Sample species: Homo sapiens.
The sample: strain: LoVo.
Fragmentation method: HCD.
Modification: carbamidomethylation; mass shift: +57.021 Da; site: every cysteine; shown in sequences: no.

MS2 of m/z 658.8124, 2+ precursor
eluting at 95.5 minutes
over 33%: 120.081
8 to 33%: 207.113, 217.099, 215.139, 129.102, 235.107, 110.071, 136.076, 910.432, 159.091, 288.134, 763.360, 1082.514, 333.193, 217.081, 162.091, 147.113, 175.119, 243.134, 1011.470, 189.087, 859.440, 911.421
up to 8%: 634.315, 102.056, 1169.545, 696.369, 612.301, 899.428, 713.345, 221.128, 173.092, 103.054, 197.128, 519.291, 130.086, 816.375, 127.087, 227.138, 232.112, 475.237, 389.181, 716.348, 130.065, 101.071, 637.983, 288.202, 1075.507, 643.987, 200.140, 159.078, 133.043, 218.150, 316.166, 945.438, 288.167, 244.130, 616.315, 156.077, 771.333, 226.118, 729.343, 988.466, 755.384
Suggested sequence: FSATFEDSVWK
Confidence: 0.99
Lower-ranked matches: none
Theoretical neutral mass: 1315.6085 Da
Precursor error: +1.4 ppm
Matched intensity: 59%
Bonds covered: 9 of 10
Precursor neutral mass: 1315.610 Da
Order not shown by the fragments: S8-V9
What each peak is:
imm. F	120.08
a2+	207.11
b2-H2O+	217.10
y1-H2O+	129.10
b2+	235.11
y7+	910.43
imm. W	159.09
b3-H2O+	288.13
y6+	763.36
y9+	1082.51
y2+	333.19
y1+	147.11
y8+	1011.47
y5+	634.32
imm. E	102.06
y10+	1169.55
int. AT	173.09
y4+	519.29
y1-NH3+	130.09
b4-H2O+	389.18
y2-NH3+	316.17